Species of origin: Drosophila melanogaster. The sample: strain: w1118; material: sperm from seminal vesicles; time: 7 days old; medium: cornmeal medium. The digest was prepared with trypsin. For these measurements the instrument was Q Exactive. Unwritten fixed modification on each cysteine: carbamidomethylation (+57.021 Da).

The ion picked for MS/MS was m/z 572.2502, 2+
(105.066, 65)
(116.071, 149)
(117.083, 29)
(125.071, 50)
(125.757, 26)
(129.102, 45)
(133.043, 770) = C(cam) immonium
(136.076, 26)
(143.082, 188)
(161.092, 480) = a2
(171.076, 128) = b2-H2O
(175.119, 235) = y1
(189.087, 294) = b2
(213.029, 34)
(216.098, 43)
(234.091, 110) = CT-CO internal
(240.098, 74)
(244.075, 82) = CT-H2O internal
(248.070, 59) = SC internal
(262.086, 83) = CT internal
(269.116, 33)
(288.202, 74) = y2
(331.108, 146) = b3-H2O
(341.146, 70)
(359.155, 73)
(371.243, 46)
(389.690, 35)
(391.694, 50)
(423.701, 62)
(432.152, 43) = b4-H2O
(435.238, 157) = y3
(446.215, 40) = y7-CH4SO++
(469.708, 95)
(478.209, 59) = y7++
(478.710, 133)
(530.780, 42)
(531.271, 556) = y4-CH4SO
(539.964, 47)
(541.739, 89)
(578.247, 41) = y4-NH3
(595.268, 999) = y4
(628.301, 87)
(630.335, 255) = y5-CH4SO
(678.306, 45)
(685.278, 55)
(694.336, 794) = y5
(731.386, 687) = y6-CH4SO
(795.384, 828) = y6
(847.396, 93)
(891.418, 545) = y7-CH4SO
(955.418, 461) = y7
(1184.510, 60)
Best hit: TSCTVCM(+15.99)LR, probability 99%
Mods: oxidation on M7
Formula: C43H78N14O16S3
Matched intensity: 81%
Bonds covered: 7 of 8
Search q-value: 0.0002
Observed mass: 1142.486 Da
Stretches of unproven order: T1-S2